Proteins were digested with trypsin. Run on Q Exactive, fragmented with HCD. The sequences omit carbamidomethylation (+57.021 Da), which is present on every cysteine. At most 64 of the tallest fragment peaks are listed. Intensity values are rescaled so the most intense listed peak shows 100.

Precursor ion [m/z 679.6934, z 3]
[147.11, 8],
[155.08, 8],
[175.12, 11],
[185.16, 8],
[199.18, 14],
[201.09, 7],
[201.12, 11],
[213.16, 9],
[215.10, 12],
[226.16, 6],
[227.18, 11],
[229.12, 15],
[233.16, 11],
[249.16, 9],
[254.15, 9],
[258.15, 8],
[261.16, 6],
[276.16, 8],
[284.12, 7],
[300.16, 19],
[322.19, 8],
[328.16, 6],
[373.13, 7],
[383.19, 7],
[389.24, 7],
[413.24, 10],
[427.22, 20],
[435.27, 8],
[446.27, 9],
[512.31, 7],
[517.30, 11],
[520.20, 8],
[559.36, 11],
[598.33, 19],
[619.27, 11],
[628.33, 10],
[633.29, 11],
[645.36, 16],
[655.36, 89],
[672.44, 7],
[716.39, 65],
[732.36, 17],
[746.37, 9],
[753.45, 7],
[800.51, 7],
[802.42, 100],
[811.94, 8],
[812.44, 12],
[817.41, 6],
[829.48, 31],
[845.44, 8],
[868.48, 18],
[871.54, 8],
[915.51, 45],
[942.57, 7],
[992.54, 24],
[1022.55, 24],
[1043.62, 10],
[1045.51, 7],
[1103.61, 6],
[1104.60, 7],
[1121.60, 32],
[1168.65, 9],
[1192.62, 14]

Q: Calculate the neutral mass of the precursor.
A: Evaluating 3 × (m/z − 1.00728) gives 2036.058 Da.

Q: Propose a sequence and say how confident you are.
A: VDADAFLLAEYIAQQLEK 99%

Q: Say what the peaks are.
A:
147.11	y1
276.16	y2
389.24	y3
517.30	y4
645.36	y5
716.39	y6
829.48	y7
992.54	y8
1192.62	y10
215.10	b2
619.27	b6
732.36	b7
845.44	b8
1045.51	b10
628.33	y5-17
258.15	a3
328.16	internal-AQQ
373.13	internal-DADA

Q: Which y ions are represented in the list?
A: y1, y2, y3, y4, y5, y6, y7, y8 and y10.

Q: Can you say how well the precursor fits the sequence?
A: Theoretical m/z = 679.6895, thus error = +5.8 ppm.

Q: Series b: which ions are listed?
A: b2, b6, b7, b8 and b10.